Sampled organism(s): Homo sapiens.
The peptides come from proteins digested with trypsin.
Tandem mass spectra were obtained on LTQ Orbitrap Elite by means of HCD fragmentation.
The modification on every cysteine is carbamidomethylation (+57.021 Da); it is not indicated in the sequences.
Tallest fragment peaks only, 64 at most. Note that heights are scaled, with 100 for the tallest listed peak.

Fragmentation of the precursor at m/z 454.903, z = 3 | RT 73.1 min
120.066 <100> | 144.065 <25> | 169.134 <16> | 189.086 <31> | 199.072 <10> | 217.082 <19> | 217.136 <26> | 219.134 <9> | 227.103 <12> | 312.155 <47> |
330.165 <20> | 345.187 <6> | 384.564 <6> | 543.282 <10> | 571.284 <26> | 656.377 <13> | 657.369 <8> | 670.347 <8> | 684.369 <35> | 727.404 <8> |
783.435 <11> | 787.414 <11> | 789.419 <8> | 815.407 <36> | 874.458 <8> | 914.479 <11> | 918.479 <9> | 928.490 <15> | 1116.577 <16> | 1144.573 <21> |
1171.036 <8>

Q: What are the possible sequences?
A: DTLMISRTPEVT
Posterior probability: 0.99

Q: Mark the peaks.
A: 120.066 is y1+; 312.155 is b3-H2O+; 684.369 is y6-H2O+; 189.086 is a2+; 1144.573 is b10+; 330.165 is b3+; 217.082 is b2+; 1116.577 is a10+; 227.103 is int(PE); 199.072 is b2-H2O+; 918.479 is b8+; 219.134 is y2+; 789.419 is y7+; 345.187 is int(SRT)

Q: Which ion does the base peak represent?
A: m/z: 120.066 | Ion: y1+ | Description: the last residue (T), charge 1+